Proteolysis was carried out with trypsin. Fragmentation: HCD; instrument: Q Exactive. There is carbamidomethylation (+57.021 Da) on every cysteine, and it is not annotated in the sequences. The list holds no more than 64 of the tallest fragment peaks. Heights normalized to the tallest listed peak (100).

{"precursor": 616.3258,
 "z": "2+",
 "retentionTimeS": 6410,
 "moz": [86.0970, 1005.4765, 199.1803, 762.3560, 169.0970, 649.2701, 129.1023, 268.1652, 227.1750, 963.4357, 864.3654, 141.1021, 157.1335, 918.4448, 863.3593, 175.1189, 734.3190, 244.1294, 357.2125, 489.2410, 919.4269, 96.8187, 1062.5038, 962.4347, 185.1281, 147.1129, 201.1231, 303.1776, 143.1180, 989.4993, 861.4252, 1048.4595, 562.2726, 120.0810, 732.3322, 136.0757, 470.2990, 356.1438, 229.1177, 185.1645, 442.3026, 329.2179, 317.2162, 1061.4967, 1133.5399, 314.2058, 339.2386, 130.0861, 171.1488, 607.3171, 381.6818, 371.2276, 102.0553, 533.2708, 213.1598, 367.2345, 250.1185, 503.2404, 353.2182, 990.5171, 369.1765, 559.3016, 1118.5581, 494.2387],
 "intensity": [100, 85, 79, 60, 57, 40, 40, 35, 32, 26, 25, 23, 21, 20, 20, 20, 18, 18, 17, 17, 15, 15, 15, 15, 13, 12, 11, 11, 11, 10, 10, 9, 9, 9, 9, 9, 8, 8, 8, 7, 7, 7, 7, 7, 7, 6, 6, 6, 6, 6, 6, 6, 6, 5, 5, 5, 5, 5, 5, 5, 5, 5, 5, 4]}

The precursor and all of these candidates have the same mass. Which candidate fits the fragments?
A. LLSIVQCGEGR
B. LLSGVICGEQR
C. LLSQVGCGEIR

B
A count of matched b and y ions gives 7 for A, 15 for B and 7 for C.

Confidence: near certain, 99%
Ions assigned: 86.0970 (imm. L/I), 1005.4765 (y9), 199.1803 (a2), 762.3560 (y6), 649.2701 (y5), 227.1750 (b2), 918.4448 (y8), 175.1189 (y1), 244.1294 (int(SGV)), 357.2125 (int(LSGV)), 489.2410 (y4), 201.1231 (int(LS)), 303.1776 (y2), 861.4252 (y7), 470.2990 (b5), 185.1645 (int(VI-CO)), 442.3026 (a5), 314.2058 (b3), 607.3171 (p-H2O^2), 381.6818 (y6^2), 371.2276 (b4), 102.0553 (imm. E), 213.1598 (int(VI)), 503.2404 (y9^2), 353.2182 (b4-H2O), 1118.5581 (y10), 494.2387 (y9-H2O^2)